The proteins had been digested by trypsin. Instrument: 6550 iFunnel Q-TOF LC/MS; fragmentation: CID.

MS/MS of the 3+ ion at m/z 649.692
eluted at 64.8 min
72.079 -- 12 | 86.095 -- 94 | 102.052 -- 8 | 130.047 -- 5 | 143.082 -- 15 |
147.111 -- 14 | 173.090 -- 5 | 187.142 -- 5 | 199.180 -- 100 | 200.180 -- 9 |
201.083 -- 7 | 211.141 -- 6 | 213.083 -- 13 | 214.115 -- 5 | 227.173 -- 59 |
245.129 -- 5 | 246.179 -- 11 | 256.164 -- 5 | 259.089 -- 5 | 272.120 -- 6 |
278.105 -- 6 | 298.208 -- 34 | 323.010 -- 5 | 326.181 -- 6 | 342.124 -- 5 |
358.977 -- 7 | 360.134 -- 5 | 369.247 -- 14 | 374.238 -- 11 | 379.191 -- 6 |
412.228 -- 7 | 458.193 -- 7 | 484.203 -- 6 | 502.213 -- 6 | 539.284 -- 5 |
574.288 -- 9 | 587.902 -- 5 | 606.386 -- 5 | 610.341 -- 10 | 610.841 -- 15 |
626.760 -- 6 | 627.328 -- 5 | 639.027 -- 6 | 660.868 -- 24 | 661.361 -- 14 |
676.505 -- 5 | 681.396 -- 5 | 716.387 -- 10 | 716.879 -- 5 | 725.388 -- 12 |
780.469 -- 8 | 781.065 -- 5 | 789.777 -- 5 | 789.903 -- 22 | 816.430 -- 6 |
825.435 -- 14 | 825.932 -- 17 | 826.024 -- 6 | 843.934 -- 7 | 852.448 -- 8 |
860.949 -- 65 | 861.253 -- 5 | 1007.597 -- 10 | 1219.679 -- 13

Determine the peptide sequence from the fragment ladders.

The precursor appears at m/z 649.692 with charge 3+; its neutral mass is 1946.054 Da.

The y-ion series, read from the C-terminus, with a start of 19.018 (water plus a proton):
y1 147.111: +128.093 = K
y2 246.179: +99.068 = V
y3 374.238: +128.059 = Q
y 681.396: +307.158 = a gap (residues unknown)
y 780.469: +99.073 = V
y 1007.597: +227.128 = perhaps A + R, or L/I + N, or Q + V (order unknown)
y 1219.679: +212.082 = perhaps D + P (order unknown)
MH+ minus the last y ion: 727.38 = a gap (residues unknown)

The b ions, taken from the N-terminus, build up from a proton (1.007):
b2 227.173: +226.166 = a mass that would fit L/I + L/I
b3 298.208: +71.035 = A
b4 369.247: +71.039 = A
b6 627.328: +258.081 = a mass that would fit E + E
b8 825.435: +198.107 = perhaps P + T (order unknown)

The complement of y 1219.679 lies 101.06 from b 627.328: T
The complement of y 1219.679 lies 97.05 from b 825.435: P
The complement of y 1007.597 lies 115.04 from b 825.435: D

Sequence with mass gaps: <gap 226.166>AA<gap 258.081>TPD<gap 227.128>V<gap 307.158>QVK.

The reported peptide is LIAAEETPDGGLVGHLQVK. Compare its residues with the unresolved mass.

226.166 = LI (calculated 226.168)
258.081 = EE (calculated 258.085)
227.128 = GGL (calculated 227.127)
307.158 = GHL (calculated 307.164)
Whole peptide: calculated 1946.047 Da, measured 1946.054.

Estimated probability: 0.99
Peak annotations: imm. V (72.079) | imm. L/I (86.095) | int AA (143.082) | y1 (147.111) | a2 (199.180) | b2 (227.173) | y2 (246.179) | int IAA (256.164) | int EE (259.089) | b3 (298.208) | b4 (369.247) | y3 (374.238) | int PDGGLV (539.284) | y12++ (610.341) | b6 (627.328) | y13++ (660.868) | y6 (681.396) | y14-H2O++ (716.387) | y14-NH3++ (716.879) | y14++ (725.388) | y7 (780.469) | y15++ (789.903) | y16-H2O++ (816.430) | b8 (825.435) | y17-NH3++ (852.448) | y17++ (860.949) | y10 (1007.597) | y12 (1219.679)